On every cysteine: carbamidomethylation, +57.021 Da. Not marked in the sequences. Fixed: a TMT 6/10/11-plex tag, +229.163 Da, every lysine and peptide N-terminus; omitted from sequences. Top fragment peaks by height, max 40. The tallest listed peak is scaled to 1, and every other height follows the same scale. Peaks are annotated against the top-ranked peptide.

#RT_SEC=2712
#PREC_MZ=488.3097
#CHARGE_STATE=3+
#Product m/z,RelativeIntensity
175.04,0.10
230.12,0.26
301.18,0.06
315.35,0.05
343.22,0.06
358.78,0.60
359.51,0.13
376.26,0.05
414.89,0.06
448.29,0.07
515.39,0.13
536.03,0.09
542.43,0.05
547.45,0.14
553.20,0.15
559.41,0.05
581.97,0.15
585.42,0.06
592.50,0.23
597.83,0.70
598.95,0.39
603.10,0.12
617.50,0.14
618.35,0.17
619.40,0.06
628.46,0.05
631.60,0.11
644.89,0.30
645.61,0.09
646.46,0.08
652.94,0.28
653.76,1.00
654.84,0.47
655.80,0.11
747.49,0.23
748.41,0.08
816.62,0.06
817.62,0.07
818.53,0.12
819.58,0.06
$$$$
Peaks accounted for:
y1 175.04
y3 645.61
y4²⁺ 358.78
y8²⁺ 581.97
b1 301.18
b2 448.29
b3 547.45
b4 618.35
b5 747.49
b6 818.53
b8²⁺ 644.89
y2-NH3 515.39
y3-NH3 628.46
b4 M+1 619.40
b5 M+1 748.41
b6 M+1 819.58
Peptide: AFVAEAIKR - very strong, 99%
Calculated mass: 1461.9073 Da
Mass error: -0.0 ppm
Cleavages seen: 7 of 8
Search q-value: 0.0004
Protein match: Proteasome subunit beta (PCAL00307_LOCUS22057, A0A6S8YMN1)
Taxon: Pelagomonas calceolata
Order taken from the database: I7-K8

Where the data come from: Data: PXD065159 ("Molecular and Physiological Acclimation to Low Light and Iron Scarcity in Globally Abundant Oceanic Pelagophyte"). The biological material was derived from Pelagomonas calceolata. Cell pellets lysed, proteins reduced, alkylated, trypsin digested, C18 desalted, TMT10plex labelled with pooled reference channels, five sets fractionated by high-pH C18 and analysed on an LTQ Orbitrap Velos. Sample details: strain: CCMP1756; material: cells; medium: Aquil synthetic seawater; mixed conditions: iron replete, deplete and resupply at high and low light, day and night, plus pooled reference; fraction: 9. Enzyme: trypsin. Measured on LTQ Orbitrap Velos (CID). Fragment m/z values are accurate only to about 0.5.